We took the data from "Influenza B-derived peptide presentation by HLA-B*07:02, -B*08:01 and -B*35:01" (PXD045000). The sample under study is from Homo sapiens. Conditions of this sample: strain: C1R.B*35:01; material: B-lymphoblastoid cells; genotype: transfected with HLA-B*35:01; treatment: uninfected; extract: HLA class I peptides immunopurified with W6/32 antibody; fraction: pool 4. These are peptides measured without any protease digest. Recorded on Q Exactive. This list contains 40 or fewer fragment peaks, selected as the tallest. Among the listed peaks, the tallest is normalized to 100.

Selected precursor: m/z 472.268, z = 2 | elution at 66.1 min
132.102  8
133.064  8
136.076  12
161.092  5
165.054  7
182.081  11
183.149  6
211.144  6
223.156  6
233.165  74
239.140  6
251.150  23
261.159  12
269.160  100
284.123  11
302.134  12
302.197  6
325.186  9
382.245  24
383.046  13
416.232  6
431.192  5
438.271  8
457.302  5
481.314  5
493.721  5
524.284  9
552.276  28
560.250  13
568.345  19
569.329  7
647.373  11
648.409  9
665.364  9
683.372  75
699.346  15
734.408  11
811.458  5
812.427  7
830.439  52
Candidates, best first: {"LFDSVIHL": "99%"}
Modified residues: none | Formula: C45H70N10O12 | Calculated monoisotopic mass: 942.5175 Da | Intensity explained: 65% | Backbone bonds with an ion: 7 of 7 | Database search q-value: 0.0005 | Protein match: Group XIIA secretory phospholipase A2 (PLA2G12A, Q9BZM1) | Organism: Homo sapiens | Precursor neutral mass: 942.521 Da
Ion assignments: 269.160 = y2 | 683.372 = y6 | 233.165 = a2 | 830.439 = y7 | 382.245 = y3 | 251.150 = y2-H2O | 568.345 = y5 | 302.134 = int(DSV) | 261.159 = b2 | 284.123 = int(DSV-H2O) | 665.364 = y6-H2O | 132.102 = y1 | 812.427 = b7 | 481.314 = y4